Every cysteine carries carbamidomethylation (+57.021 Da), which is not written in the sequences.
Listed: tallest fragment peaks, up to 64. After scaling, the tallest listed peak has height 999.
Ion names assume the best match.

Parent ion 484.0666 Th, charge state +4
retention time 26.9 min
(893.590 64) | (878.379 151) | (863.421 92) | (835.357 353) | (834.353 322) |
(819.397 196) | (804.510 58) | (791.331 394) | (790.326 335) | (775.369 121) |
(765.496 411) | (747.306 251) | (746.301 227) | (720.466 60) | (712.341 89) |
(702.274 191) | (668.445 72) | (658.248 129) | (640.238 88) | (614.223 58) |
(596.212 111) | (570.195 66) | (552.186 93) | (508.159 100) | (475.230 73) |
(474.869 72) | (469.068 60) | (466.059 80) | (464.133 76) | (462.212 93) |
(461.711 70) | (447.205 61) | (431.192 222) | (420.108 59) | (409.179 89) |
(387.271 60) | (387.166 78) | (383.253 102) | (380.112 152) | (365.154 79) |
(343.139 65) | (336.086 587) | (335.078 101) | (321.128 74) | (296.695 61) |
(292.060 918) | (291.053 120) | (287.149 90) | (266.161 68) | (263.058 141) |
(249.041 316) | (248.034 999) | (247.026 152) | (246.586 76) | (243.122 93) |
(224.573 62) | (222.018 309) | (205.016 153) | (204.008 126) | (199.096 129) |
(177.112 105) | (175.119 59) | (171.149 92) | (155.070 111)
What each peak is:
y1 175.119
y3 387.271
y6 668.445
y7 765.496
y7 2+ 383.253
y8 893.590
b6 2+ 296.695
a2 171.149
First choice: VVKPAPVVLHKPPAIVLR
Confidence: 0.80
Also possible: anything else, probability 0.20
Observed mass: 1932.237 Da

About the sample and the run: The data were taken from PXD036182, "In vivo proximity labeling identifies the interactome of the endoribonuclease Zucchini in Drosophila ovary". Taxon: Drosophila melanogaster. Sample conditions: material: ovary; extract: streptavidin-enriched biotinylated peptides. Cleavage enzyme: trypsin. Spectra from Orbitrap Eclipse, fragmentation method HCD.